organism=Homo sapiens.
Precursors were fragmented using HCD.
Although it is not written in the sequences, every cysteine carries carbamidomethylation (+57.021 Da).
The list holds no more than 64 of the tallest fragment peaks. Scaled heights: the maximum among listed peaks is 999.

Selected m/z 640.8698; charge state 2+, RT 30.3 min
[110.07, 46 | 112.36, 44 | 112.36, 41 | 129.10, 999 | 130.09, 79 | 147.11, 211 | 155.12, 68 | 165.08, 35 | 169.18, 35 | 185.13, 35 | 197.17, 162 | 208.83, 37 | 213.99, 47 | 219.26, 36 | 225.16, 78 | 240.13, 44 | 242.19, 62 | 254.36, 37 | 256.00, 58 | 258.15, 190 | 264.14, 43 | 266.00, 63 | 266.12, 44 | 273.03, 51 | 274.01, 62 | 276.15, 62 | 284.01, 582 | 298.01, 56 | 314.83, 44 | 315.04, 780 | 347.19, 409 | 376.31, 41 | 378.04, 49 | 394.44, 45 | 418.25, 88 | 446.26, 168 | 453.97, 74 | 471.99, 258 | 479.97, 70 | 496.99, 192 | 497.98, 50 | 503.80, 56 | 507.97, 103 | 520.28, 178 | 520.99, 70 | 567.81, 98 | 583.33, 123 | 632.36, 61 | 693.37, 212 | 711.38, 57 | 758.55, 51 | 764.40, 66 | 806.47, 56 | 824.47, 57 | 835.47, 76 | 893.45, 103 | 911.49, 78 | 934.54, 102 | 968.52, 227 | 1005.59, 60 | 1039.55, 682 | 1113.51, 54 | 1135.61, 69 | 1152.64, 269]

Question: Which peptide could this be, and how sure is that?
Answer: KLAGSLQHVAEK
Match confidence: 99%

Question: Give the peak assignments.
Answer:
110.07	imm. H
129.10	y1-H2O
130.09	y1-NH3
147.11	y1
185.13	internal LA
225.16	b2-NH3
242.19	b2
258.15	y2-H2O
266.12	internal QH
276.15	y2
347.19	y3
418.25	b8²⁺
446.26	y4
520.28	y10²⁺
567.81	b11²⁺
583.33	y5
632.36	precursor-NH3²⁺
693.37	y6-H2O
711.38	y6
806.47	y7-H2O
824.47	y7
835.47	b8
911.49	y8
934.54	b9
968.52	y9
1005.59	b10
1039.55	y10
1135.61	y11-NH3
1152.64	y11

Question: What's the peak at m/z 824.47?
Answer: Ion: y7. m/z: 824.47. Corresponds to the last 7 residues (LQHVAEK), charge 1+.

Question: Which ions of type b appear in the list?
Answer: b2, b8, b9, b10 and b11.